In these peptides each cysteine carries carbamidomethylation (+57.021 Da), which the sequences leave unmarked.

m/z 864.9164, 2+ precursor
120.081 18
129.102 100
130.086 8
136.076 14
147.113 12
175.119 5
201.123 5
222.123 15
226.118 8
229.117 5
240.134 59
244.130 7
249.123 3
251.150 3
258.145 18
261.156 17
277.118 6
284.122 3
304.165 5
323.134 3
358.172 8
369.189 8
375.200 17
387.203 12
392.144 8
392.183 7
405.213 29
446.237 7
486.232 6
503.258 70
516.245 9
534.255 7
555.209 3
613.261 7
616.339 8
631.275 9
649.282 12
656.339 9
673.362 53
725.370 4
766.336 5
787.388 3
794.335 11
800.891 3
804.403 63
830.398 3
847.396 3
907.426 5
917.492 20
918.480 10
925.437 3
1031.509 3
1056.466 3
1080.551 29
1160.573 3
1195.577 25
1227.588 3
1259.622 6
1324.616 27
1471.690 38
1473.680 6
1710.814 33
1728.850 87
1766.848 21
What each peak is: imm F (120.081), y(1)-H2O (129.102), y(1)-NH3 (130.086), imm Y (136.076), y(1) (147.113), b(2)-H2O (240.134), y(2)-NH3 (244.130), internal-FE-CO (249.123), b(2) (258.145), y(2) (261.156), internal-FE (277.118), y(3)-NH3 (358.172), y(3) (375.200), b(3)-H2O (387.203), internal-FED (392.144), internal-DYI (392.183), b(3) (405.213), y(4) (446.237), y(5)-NH3 (486.232), y(5) (503.258), b(4)-H2O (516.245), b(4) (534.255), internal-FEDY (555.209), y(6) (616.339), b(5)-H2O (631.275), b(5) (649.282), y(7)-NH3 (656.339), y(7) (673.362), b(6)-H2O (794.335), y(8) (804.403), b(7)-H2O (907.426), y(9) (917.492), b(7) (925.437), b(8) (1056.466), y(10) (1080.551), y(11) (1195.577), y(12) (1324.616), y(13) (1471.690)
Peptide candidates:
* EKFEDYIMGIGANNK (prob. 0.99)
Molecular formula: C76H117N19O25S; Calculated monoisotopic mass: 1727.8189 Da; Precursor mass error: -0.4 ppm; Intensity explained: 75%; Bonds covered: 13 of 14; Source protein: Barrier-to-autointegration factor 1 (NEMVEDRAFT_v1g114897, A7SE30); Protein positions: 56-70; Observed mass: 1727.818 Da; Order taken from the database: E1-K2

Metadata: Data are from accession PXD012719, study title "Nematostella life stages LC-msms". Species: Nematostella vectensis. The digest was prepared with trypsin. Mass spectrometer: Q Exactive. The peak lists were processed by MaxQuant, which moves fragments of known charge to their 1+ m/z.